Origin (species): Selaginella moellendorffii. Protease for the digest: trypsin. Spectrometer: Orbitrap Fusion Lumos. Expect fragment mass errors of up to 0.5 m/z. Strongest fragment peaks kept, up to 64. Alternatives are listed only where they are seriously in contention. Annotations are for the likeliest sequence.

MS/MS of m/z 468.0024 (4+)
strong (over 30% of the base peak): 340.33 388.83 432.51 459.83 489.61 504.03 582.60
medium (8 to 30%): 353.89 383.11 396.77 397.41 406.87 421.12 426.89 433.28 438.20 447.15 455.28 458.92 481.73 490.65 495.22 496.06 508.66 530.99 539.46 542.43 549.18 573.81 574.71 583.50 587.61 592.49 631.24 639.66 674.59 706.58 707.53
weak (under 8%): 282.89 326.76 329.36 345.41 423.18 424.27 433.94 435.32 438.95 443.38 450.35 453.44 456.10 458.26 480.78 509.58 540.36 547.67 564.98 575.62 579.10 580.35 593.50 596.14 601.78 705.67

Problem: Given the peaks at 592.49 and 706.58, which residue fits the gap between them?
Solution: The observed gap, 114.09, agrees with the residue mass of asparagine (N), 114.04.

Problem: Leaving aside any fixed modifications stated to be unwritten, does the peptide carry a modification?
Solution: Negative.

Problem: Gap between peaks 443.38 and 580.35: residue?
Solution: The difference is 136.97, which corresponds to histidine (H), residue mass 137.06.

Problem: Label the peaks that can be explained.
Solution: {"443.38": "y(4)", "580.35": "y(5) +H", "340.33": "y(6)^2 +V", "432.51": "y(8)^2 +AL", "489.61": "y(9)^2 +N", "582.60": "y(10)^2 +W", "388.83": "y(10)^3", "639.66": "y(11)^2 +N", "592.49": "b(5)", "706.58": "b(6) +N", "353.89": "b(6)^2", "504.03": "b(8)^2 +WN", "539.46": "b(9)^2 +A", "593.50": "b(5)+i", "707.53": "b(6)+i"}

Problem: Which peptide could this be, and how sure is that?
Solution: DLHLINWNALVHNPGR 0.99

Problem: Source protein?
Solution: FAD-binding domain-containing protein (SELMODRAFT_429341, D8T5V1), residues 181 to 196; number of other genes with the same peptide: 4.

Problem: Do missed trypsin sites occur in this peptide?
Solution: No.

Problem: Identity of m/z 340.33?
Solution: The peak at m/z 340.33 is the ion y(6)^2, which here means the last 6 residues (VHNPGR), charge 2+.

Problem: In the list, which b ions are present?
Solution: b5, b6, b8 and b9.